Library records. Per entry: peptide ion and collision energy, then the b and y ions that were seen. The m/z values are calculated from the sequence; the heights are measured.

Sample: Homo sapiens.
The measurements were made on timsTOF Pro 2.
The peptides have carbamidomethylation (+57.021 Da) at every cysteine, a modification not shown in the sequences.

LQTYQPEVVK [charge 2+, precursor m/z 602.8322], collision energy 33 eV
242.150: 383 (b2); 246.181: 446 (y2); 343.198: 83 (b3); 345.250: 129 (y3); 506.261: 254 (b4); 571.345: 1000 (y5); 634.320: 432 (b5); 699.404: 275 (y6); 862.467: 425 (y7); 959.483: 115 (b8)
963.515: 845 (y8); 1058.552: 194 (b9); 1091.573: 289 (y9)

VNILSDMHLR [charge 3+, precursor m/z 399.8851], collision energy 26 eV
288.203: 1000 (y2); 425.262: 500 (y3); 556.302: 805 (y4); 671.329: 941 (y5); 758.361: 474 (y6); 871.445: 662 (y7)

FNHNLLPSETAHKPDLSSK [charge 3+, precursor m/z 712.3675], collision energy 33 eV
321.177: 614 (y3); 399.178: 299 (b3); 434.261: 253 (y4); 513.220: 645 (b4); 542.293: 521 (y10++); 549.288: 636 (y5); 626.305: 228 (b5); 646.341: 1000 (y6); 681.333: 534 (b12++); 698.857: 432 (y13++)
739.389: 519 (b6); 755.399: 629 (y14++); 774.436: 198 (y7); 811.941: 506 (y15++); 851.421: 284 (b15++); 868.963: 586 (y16++); 911.495: 256 (y8); 937.492: 309 (y17++); 994.995: 472 (b18++); 1299.654: 284 (y12)

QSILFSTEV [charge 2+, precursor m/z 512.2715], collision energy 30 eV
216.098: 690 (b2); 329.182: 1000 (b3); 442.266: 733 (b4); 582.277: 552 (y5); 589.334: 886 (b5); 676.366: 853 (b6); 777.414: 733 (b7); 906.457: 605 (b8)

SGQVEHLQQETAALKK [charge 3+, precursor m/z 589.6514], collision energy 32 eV
273.119: 366 (b3); 440.220: 411 (b8++); 459.329: 347 (y4); 530.366: 294 (y5); 565.332: 407 (y10++); 568.770: 335 (b10++); 631.414: 704 (y6); 633.862: 445 (y11++); 698.383: 589 (y12++); 747.917: 1000 (y13++)
751.373: 394 (b7); 760.456: 263 (y7); 811.947: 267 (y14++); 879.432: 110 (b8); 888.515: 246 (y8); 1016.573: 131 (y9); 1129.658: 220 (y10); 1266.716: 127 (y11)

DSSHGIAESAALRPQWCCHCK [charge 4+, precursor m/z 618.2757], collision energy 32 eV
307.143: 539 (y2); 427.157: 242 (b4); 442.691: 232 (b9++); 444.202: 299 (y3); 478.209: 357 (b10++); 484.179: 352 (b5); 570.270: 342 (b12++); 597.263: 708 (b6); 604.233: 344 (y4); 666.281: 342 (y9++)
668.300: 591 (b7); 722.823: 1000 (y10++); 758.342: 633 (y11++); 760.876: 324 (b15++); 764.264: 212 (y5); 793.860: 619 (y12++); 797.342: 352 (b8); 837.377: 431 (y13++); 853.916: 417 (b16++); 884.374: 279 (b9)
901.898: 244 (y14++); 937.416: 274 (y15++); 950.343: 32 (y6); 955.412: 212 (b10); 1026.449: 194 (b11); 1175.454: 130 (y8); 1295.634: 279 (b13)

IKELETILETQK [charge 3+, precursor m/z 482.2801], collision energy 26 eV
309.676: 813 (y5++); 376.219: 666 (y3); 505.262: 1000 (y4); 602.327: 390 (y10++); 613.356: 486 (b5); 618.346: 889 (y5); 714.403: 793 (b6); 731.430: 562 (y6); 827.487: 657 (b7); 832.477: 343 (y7)

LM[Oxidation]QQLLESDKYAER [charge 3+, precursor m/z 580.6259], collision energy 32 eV
375.199: 272 (y3); 389.185: 418 (b3); 434.712: 475 (y7++); 499.233: 629 (y8++); 517.244: 388 (b4); 538.262: 579 (y4); 555.775: 447 (y9++); 612.317: 1000 (y10++); 630.328: 292 (b5); 666.357: 376 (y5)
676.346: 551 (y11++); 683.340: 357 (b11++); 740.376: 702 (y12++); 743.412: 379 (b6); 781.384: 323 (y6); 783.379: 250 (b13++); 813.893: 480 (y13++); 868.416: 368 (y7); 997.458: 337 (y8); 1110.543: 334 (y9)
1223.627: 174 (y10)

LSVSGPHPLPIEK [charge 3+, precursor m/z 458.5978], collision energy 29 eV
276.155: 778 (y2); 389.239: 291 (y3); 417.248: 394 (y7++); 486.292: 622 (y4); 494.285: 566 (y9++); 537.801: 542 (y10++); 587.335: 324 (y11++); 599.376: 179 (y5); 630.851: 512 (y12++); 696.429: 1000 (y6)
775.410: 239 (b8); 833.488: 255 (y7); 930.541: 260 (y8); 985.547: 304 (b10); 987.562: 273 (y9); 1074.594: 174 (y10)

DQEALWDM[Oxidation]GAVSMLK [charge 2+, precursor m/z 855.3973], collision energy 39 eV
373.135: 1000 (b3); 444.173: 300 (b4); 478.269: 295 (y4); 557.257: 375 (b5); 967.459: 167 (y9); 1153.538: 155 (y10)